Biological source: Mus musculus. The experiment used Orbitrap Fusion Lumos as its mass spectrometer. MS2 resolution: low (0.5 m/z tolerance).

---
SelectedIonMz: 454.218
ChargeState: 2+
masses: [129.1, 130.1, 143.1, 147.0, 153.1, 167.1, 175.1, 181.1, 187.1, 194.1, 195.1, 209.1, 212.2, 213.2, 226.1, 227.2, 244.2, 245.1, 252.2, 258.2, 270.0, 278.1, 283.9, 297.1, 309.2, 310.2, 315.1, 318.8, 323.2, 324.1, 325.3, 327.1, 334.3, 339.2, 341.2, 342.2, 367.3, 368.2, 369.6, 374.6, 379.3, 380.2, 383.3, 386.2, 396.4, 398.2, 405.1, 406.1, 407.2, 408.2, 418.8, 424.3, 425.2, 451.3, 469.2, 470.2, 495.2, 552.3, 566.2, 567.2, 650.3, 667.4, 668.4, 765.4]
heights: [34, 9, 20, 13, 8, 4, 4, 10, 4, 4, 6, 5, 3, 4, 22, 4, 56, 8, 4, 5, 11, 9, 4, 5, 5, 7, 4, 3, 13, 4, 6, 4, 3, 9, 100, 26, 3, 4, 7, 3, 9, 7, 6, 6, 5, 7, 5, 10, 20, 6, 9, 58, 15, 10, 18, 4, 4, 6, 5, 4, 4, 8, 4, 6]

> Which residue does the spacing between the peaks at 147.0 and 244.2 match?
The residue mass of proline (P) is 97.1, which matches the gap of 97.2.

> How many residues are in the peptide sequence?
A total of 8 residues.

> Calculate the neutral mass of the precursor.
From (m/z − 1.00728) × 2 we get 906.421 Da.

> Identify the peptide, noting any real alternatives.
AAPDT[+79.9663]KPK
Probability: 85%
Runners-up: T[+79.9663]QEKPPK - 5%

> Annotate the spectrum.
244.2 y2+, 129.1 y1-H2O+, 226.1 y2-H2O+, 143.1 b2+, 147.0 y1+, 418.8 y7++, 667.4 y6-H3PO4+, 765.4 y6+, 566.2 b6-H3PO4+, 650.3 y5-H2O+, 212.2 a3+

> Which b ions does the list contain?
b2.

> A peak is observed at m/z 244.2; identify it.
The peak at m/z 244.2 belongs to y2+, i.e. the last 2 residues (PK), charge 1+.